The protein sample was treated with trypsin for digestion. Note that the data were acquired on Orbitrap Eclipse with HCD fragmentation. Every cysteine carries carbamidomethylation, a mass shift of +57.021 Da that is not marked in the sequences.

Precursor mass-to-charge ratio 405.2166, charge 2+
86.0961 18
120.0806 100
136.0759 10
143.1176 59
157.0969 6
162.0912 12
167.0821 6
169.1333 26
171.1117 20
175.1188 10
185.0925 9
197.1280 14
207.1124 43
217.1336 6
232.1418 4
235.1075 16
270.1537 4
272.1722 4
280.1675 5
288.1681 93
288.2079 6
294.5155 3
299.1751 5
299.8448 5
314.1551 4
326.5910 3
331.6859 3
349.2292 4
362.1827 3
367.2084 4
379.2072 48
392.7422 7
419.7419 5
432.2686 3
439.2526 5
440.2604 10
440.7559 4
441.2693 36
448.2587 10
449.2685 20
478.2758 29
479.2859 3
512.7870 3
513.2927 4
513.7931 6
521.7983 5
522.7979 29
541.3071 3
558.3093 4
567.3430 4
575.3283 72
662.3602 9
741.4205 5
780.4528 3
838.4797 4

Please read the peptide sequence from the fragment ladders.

Taking the precursor at m/z 405.2166 with its charge of 2+, we get a neutral mass of 808.419 Da.

y series, read from the C-terminus, starting from water plus a proton (19.018):
y1 175.1188: +156.1010 = R
y2 232.1418: +57.0230 = G
y3 379.2072: +147.0654 = F
y4 478.2758: +99.0686 = V
y5 575.3283: +97.0525 = P
y6 662.3602: +87.0319 = S
End of the y ladder to MH+: 147.07 = F

With a calculated mass of 808.423 Da, FSPVFGR is the matched peptide.

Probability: 99%
Peak labels: imm F (120.0806) | SP-CO internal (157.0969) | SP-H2O internal (167.0821) | PV-CO internal (169.1333) | y1 (175.1188) | SP internal (185.0925) | PV internal (197.1280) | a2 (207.1124) | y2 (232.1418) | b2 (235.1075) | y5^2 (288.1681) | y6^2 (331.6859) | y3-NH3 (362.1827) | y3 (379.2072) | y4 (478.2758) | y5 (575.3283) | y6 (662.3602)